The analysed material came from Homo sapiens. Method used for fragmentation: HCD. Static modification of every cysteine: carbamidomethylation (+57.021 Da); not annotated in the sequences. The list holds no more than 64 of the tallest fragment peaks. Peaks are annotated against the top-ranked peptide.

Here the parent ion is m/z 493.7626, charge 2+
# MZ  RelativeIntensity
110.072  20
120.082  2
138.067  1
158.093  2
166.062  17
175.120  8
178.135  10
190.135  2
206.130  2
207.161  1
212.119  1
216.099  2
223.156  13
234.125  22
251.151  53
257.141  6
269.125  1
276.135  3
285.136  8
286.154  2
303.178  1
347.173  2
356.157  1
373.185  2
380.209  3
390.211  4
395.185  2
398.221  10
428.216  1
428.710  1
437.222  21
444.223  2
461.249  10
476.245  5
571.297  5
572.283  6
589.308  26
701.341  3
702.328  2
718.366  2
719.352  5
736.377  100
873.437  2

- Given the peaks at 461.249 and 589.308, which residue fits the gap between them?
  The two peaks differ by 128.059; this matches glutamine (Q), residue mass 128.059.

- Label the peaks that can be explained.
  175.120 y1, 303.178 y2, 390.211 y3, 461.249 y4, 589.308 y5, 736.377 y6, 873.437 y7, 437.222 y7 2+, 251.151 b2, 398.221 b3, 158.093 y1-NH3, 286.154 y2-NH3, 373.185 y3-NH3, 444.223 y4-NH3, 571.297 y5-H2O, 572.283 y5-NH3, 718.366 y6-H2O, 719.352 y6-NH3, 428.216 y7-H2O 2+, 428.710 y7-NH3 2+, 380.209 b3-H2O, 223.156 a2, 216.099 internal SQ, 257.141 internal HF-CO, 276.135 internal FQ, 285.136 internal HF, 347.173 internal FQA, 110.072 imm(H), 120.082 imm(F)

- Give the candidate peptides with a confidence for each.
  - LHFQASQR (prob. 0.99)

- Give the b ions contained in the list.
  b2 and b3.

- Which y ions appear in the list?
  y1, y2, y3, y4, y5, y6 and y7.